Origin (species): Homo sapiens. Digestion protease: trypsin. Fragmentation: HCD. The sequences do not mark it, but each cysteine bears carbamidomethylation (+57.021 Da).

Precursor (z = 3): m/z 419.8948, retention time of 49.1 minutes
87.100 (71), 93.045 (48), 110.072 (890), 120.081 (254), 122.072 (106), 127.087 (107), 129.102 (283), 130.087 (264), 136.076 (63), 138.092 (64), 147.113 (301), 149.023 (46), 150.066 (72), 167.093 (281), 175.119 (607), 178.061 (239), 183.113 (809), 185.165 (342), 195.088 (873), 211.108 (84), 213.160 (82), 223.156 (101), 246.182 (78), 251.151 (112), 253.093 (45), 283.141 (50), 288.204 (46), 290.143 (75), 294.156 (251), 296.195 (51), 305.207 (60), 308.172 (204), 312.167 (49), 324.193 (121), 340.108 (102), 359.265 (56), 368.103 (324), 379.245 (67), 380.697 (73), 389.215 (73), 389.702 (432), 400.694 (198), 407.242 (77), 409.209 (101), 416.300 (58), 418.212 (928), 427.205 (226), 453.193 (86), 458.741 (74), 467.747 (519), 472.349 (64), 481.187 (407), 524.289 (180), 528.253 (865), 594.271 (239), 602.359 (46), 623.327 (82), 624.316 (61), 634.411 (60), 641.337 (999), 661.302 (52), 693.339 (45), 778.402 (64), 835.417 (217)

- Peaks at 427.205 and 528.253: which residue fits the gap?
  They sit 101.048 apart, and that matches threonine (T) (residue mass 101.048).

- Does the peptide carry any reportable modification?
  Yes, it has cyclisation to pyroglutamate on the N-terminus.

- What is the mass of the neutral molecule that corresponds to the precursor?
  Result 1256.663 Da; calc: (m/z − 1.00728) × 3.

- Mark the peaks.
  175.119	y1
290.143	y2
427.205	y3
528.253	y4
641.337	y5
778.402	y6
389.702	y6 2+
835.417	y7
418.212	y7 2+
467.747	y8 2+
524.289	y9 2+
211.108	b2
324.193	b3
623.327	y5-H2O
624.316	y5-NH3
312.167	y5-H2O 2+
380.697	y6-H2O 2+
409.209	y7-H2O 2+
458.741	y8-H2O 2+
183.113	a2
296.195	a3
167.093	int(GH-CO)
185.165	int(VL-CO)
195.088	int(GH)
213.160	int(VL)
223.156	int(HL-CO)
251.151	int(HL)
253.093	int(HD)
294.156	int(VGH)
308.172	int(GHL)
407.242	int(LVGH)
110.072	imm H

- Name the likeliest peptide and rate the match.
  - [Gln->pyro-Glu]-QVLVGHLTHDR | almost certain, 99%

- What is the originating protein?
  Dedicator of cytokinesis protein 4 (DOCK4, Q8N1I0), residues 128 to 138.